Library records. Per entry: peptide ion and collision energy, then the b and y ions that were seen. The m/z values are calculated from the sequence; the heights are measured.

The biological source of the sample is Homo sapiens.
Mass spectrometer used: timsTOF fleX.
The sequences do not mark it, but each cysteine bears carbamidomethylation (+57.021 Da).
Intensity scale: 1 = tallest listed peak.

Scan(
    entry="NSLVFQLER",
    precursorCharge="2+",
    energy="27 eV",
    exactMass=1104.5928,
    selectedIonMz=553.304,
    ions=[(304.162,0.81,"y2"),(315.166,0.80,"b3"),(414.235,0.72,"b4"),(417.246,0.62,"y3"),(545.304,0.62,"y4"),(561.303,0.39,"b5"),(692.373,1.00,"y5"),(791.441,0.68,"y6"),(904.525,0.54,"y7")]
)

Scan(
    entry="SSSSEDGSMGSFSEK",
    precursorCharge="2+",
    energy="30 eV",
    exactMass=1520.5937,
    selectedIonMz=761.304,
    ions=[(349.135,0.52,"b4"),(363.187,0.77,"y3"),(478.178,0.23,"b5"),(510.256,0.62,"y4"),(593.205,0.83,"b6"),(597.288,0.76,"y5"),(654.309,0.62,"y6"),(737.258,0.33,"b8"),(785.350,0.70,"y7"),(868.299,0.61,"b9"),(872.382,0.87,"y8"),(925.320,0.24,"b10"),(929.403,1.00,"y9"),(1044.430,0.72,"y10"),(1173.473,0.27,"y11"),(1246.453,0.71,"b13"),(1260.505,0.48,"y12"),(1347.537,0.11,"y13")]
)

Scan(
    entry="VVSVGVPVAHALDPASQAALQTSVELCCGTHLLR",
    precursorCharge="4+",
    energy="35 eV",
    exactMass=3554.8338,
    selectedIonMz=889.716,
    ions=[(286.176,0.55,"b3"),(385.245,0.40,"b4"),(442.266,0.17,"b5"),(541.334,0.55,"b6"),(671.380,0.44,"b14(2+)"),(696.415,0.60,"y6"),(706.898,0.96,"b15(2+)"),(722.855,0.76,"y12(2+)"),(773.379,1.00,"y13(2+)"),(814.444,0.59,"b17(2+)"),(837.409,0.43,"y14(2+)"),(849.962,0.73,"b18(2+)"),(856.446,0.19,"y7"),(885.481,0.67,"b19(2+)"),(893.951,0.65,"y15(2+)"),(929.469,0.56,"y16(2+)"),(964.988,0.09,"y17(2+)"),(1006.052,0.66,"b21(2+)"),(1016.476,0.11,"y8"),(1029.017,0.61,"y18(2+)"),(1072.533,0.19,"y19(2+)"),(1129.561,0.31,"y9"),(1156.578,0.47,"y21(2+)"),(1244.700,0.43,"b13"),(1258.603,0.25,"y10"),(1374.681,0.45,"y25(2+)")]
)

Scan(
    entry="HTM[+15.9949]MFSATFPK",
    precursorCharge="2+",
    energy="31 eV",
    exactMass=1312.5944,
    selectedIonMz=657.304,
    ions=[(391.234,0.52,"y3"),(492.282,0.86,"y4"),(517.190,1.00,"b4"),(650.351,0.22,"y6"),(664.258,0.58,"b5"),(751.290,0.59,"b6"),(797.419,0.54,"y7"),(923.375,0.23,"b8"),(1070.443,0.56,"b9"),(1075.495,0.11,"y9"),(1176.543,0.27,"y10")]
)